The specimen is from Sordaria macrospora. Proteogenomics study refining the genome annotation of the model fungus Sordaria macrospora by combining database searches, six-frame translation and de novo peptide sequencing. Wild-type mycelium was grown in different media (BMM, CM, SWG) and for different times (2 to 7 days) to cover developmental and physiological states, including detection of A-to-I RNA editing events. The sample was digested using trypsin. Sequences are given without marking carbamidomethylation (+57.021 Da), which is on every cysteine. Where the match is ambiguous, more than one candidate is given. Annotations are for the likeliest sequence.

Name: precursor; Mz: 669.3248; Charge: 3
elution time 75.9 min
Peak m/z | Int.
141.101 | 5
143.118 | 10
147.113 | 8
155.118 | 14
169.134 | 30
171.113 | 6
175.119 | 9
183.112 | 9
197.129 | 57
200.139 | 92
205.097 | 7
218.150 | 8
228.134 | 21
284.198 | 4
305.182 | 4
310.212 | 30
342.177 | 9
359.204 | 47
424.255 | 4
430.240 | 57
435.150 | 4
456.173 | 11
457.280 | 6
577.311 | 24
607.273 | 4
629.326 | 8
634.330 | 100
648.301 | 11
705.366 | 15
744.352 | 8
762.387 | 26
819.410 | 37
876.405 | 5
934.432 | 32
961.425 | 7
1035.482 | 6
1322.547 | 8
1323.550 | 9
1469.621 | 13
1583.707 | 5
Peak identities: 169.134 [int(PV-28)] | 175.119 [y1] | 197.129 [int(PV)] | 200.139 [a2] | 205.097 [int(FG)] | 228.134 [b2] | 310.212 [int(IPV)] | 342.177 [y3-17] | 359.204 [y3] | 424.255 [b4] | 430.240 [y4] | 435.150 [int(FGDD)] | 457.280 [int(PVIF)] | 577.311 [y5] | 629.326 [int(PVIFGD)] | 634.330 [y6] | 705.366 [y7] | 762.387 [y8] | 819.410 [y9] | 934.432 [y10] | 1035.482 [y11] | 1322.547 [y14] | 1323.550 [y14 M+1] | 1469.621 [y15]
Assignment: NIPVIFGDDTN(deam)GGAGFAPSR, 99%
Molecular formula: C88H132N24O30 | Error: -0.8 ppm | Share of listed intensity explained: 85% | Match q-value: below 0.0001 | Stretches of unproven order: N1-I2, P3-V4, G7-D9, P18-S19